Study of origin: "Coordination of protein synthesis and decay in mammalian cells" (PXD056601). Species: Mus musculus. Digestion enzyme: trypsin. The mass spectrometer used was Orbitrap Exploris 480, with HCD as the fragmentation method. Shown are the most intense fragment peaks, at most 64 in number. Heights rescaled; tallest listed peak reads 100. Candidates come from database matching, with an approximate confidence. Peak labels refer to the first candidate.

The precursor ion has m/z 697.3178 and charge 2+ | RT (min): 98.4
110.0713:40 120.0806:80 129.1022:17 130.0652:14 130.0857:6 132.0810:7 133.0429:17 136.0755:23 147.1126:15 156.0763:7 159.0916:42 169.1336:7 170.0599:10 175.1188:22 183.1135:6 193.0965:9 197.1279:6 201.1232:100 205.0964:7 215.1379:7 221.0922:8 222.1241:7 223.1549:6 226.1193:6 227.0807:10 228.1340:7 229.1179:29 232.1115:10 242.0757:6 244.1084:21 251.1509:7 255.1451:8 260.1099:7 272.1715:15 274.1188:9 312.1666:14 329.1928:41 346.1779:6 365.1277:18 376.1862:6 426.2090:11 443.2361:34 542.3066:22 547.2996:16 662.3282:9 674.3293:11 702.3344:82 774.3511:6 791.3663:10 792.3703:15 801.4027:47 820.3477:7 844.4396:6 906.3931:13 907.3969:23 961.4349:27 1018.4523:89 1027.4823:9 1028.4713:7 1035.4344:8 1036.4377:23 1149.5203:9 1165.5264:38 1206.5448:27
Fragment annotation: {"imm. F": 120.0806, "imm. C(cam)": 133.0429, "y1": 175.1188, "a2": 201.1232, "int(FG)": 205.0964, "b2": 229.1179, "y3-NH3": 312.1666, "y3": 329.1928, "int(FGC(cam))": 365.1277, "b3": 376.1862, "y4-NH3": 426.2090, "y4": 443.2361, "y5": 542.3066, "y6": 702.3344, "y7": 801.4027, "y8": 961.4349, "y9": 1018.4523, "y10": 1165.5264}
Rank 1: DIFGC(cam)VC(cam)VNPGR, 99%
Modified residues: carbamidomethylation on C5 and carbamidomethylation on C7
Formula: C58H92N18O18S2
Error: -4.9 ppm
Share of listed intensity explained: 56%
Bonds covered: 9 of 11
Protein match: DNA polymerase alpha subunit B (Pola2, P33611)
Residues: 550-561
Precursor neutral mass: 1392.621 Da
Probably co-isolated: WGLEDEDFQPR (2+, m/z 696.32): b2 244.1084, y2 272.1715, y4 547.2996, y5 662.3282, y6 791.3663, y7 906.3931, y8 1035.4344